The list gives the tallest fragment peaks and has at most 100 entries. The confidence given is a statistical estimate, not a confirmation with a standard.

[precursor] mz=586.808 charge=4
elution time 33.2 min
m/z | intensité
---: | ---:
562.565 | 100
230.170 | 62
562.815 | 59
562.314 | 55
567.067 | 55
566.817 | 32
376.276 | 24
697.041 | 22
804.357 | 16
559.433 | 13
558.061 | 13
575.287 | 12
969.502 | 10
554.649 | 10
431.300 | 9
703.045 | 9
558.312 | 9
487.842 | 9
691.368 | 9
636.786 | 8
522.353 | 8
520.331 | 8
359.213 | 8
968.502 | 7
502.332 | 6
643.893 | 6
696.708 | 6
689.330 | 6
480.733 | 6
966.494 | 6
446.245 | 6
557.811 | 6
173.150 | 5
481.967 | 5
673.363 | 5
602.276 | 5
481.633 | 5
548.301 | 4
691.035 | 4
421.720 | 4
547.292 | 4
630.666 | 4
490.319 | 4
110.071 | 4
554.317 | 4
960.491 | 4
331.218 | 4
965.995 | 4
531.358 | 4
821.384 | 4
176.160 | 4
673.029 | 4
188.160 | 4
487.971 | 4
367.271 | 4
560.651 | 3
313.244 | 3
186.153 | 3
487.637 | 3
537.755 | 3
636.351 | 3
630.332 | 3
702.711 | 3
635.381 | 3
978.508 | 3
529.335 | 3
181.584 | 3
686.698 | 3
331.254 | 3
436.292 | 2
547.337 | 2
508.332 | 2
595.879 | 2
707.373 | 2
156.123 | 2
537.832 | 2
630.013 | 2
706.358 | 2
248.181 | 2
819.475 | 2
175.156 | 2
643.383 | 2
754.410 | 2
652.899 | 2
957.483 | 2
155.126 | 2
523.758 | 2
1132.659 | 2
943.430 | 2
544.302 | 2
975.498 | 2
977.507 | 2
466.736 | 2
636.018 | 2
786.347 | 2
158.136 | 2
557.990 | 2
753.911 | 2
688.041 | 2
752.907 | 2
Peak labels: 376.276 = y1; 367.271 = y2++; 431.300 = y3++; 487.842 = y4++; 359.213 = b1; 446.245 = b2; 575.287 = b3; 689.330 = b4; 804.357 = b5; 480.733 = b6++; 537.755 = b7++; 602.276 = b8++; 522.353 = y5-H3PO4++; 643.893 = y7-H3PO4++; 786.347 = b5-H2O; 943.430 = b6-NH3; 636.786 = b9-H3PO4++; 331.218 = a1; 547.292 = a3; 562.314 = precursor-H3PO4++++; 230.170 = whole tag; 562.565 = precursor-H3PO4++++ isotope; 562.815 = precursor-H3PO4++++ 2nd isotope
Assignment: [+229.1629]-ESENDRNES[+79.9663]IQK[+229.1629]K[+229.1629]
ID confidence: very strong
Other contenders: none
Elemental formula: C86[13C]12H166N24[15N]3O36P
Monoisotopic mass: 2343.2040 Da
Share of listed intensity explained: 51%
Bond coverage: 12 of 12
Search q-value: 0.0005
Residues the ladder does not order: none

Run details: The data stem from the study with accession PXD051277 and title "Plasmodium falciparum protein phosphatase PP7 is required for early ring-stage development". The sample was prepared from Plasmodium falciparum 3D7. Experimental condition: strain: 3D7 DiCre PP7-HA:loxP; material: schizonts (saponin-lysed parasite pellet); medium: RPMI 1640 with Albumax II in human erythrocytes; extract: SMOAC phosphopeptide enrichment, basic reversed-phase fractionation; tmt channels: vehicle (DMSO) vs rapamycin-induced PP7 disruption, 5 each; fraction: fraction 4. Cleaved with trypsin. Acquisition details: instrument Orbitrap Eclipse, fragmentation HCD.